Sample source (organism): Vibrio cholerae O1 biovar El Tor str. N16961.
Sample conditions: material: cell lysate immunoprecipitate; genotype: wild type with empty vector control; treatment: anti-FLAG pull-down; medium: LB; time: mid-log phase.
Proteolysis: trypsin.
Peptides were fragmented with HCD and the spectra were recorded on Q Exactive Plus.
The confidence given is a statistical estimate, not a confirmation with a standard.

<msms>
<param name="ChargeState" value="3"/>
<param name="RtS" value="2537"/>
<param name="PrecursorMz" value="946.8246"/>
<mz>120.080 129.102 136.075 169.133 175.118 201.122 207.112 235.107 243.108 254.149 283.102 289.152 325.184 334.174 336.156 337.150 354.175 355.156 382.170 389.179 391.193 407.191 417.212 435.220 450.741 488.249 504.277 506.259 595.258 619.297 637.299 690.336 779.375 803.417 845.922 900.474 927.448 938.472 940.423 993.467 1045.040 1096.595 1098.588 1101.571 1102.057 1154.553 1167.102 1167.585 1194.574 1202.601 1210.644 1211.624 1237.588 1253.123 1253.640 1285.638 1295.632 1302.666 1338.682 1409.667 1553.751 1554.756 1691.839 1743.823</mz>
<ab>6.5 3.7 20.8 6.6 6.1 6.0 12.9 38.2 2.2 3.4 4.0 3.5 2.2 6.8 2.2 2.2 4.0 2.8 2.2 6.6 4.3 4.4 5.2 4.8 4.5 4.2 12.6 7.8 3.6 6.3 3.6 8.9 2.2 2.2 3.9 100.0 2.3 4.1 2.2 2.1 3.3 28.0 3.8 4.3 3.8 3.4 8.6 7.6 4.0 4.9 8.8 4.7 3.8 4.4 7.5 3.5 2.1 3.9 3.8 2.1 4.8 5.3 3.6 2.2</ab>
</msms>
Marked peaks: y8 at 900.474 | b2 at 235.107 | y10 at 1096.595 | Imm-Y at 136.075 | a2 at 207.112 | y4 at 504.277 | y6 at 690.336 | y11 at 1210.644 | y21^2 at 1167.102 | b5 at 506.259 | b3 at 334.174 | y5 at 619.297 | y1 at 175.118 | internal VT at 201.122 | b4-H2O at 417.212 | y22^2 at 1202.601 | b4 at 435.220 | y8^2 at 450.741 | y23^2 at 1253.123 | y20^2 at 1101.571 | y3 at 391.193 | b5-H2O at 488.249 | y15^2 at 845.922 | y24^2 at 1302.666 | y12 at 1338.682 | b21-NH3^2 at 1102.057 | b6 at 637.299 | b12 at 1285.638 | y19^2 at 1045.040 | internal QN at 243.108 | y7 at 803.417
Top candidate: YAVTAMLDVALHSQQNPVPLADISER
Confidence in the match: very strong
PTMs: none
Molecular formula: C124H200N34O40S
Calculated monoisotopic mass: 2837.4382 Da
Precursor mass error: +4.9 ppm
Share of listed intensity explained: 73%
Bond coverage: 18 of 25
Taxon: Vibrio cholerae